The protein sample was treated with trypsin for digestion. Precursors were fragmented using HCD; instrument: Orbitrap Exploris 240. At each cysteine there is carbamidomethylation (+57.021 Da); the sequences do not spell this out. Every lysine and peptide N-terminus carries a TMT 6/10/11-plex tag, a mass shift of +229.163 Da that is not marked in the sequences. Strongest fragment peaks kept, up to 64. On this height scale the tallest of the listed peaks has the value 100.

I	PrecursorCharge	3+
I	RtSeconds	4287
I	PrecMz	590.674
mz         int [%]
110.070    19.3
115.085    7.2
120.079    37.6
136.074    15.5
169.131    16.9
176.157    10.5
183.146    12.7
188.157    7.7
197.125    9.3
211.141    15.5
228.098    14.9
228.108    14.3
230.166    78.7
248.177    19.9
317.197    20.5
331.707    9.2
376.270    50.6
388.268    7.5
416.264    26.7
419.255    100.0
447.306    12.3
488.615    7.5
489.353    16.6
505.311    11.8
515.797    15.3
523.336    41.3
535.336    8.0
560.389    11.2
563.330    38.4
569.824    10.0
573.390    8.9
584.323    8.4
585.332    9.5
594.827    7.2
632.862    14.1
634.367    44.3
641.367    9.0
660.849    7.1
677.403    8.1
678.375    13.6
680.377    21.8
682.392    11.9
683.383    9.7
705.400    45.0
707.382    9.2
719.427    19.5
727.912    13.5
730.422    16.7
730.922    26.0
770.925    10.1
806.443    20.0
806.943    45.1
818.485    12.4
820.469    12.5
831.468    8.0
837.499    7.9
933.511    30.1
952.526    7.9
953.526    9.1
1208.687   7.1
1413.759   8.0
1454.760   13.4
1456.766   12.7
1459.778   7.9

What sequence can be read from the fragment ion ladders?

For the precursor at m/z 590.674 in charge state 3+, the neutral mass is 1769.000 Da.

The y ions, taken from the C-terminus, build up from water plus a proton (19.018):
y1 376.270: +357.252 = K(+229.16)
y2 523.336: +147.066 = F
y? 837.499: +314.163 = an unresolved gap
y? 952.526: +115.027 = D
Beyond the last y ion, up to the whole peptide (MH+): 817.48 = an unresolved gap

b ions: N-terminus first, starting mass one proton (1.007):
b1 317.197: +316.190 = S with the terminal +229.16
b2 416.264: +99.067 = V
b3 563.330: +147.066 = F
b4 634.367: +71.037 = A
b5 705.400: +71.033 = A
b6 818.485: +113.085 = L/I
b7 933.511: +115.026 = D

Sequence with mass gaps: SVFAALD{314.163}FK. L is written for L/I.

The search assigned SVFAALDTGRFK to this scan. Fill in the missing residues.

314.163 = TGR (calculated 314.170)
Its calculated mass is 1769.024 Da, and the precursor gives 1769.000.

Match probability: 99%
Matched peaks: 120.08 imm(F); 230.17 whole tag; 317.20 b1; 331.71 y3-NH3^2; 376.27 y1; 388.27 a2; 416.26 b2; 419.26 y5^2; 523.34 y2; 535.34 a3; 563.33 b3; 634.37 b4; 705.40 b5; 719.43 y4-NH3; 818.49 b6; 820.47 y5-NH3; 837.50 y5; 933.51 b7; 952.53 y6; 953.53 y6 M+1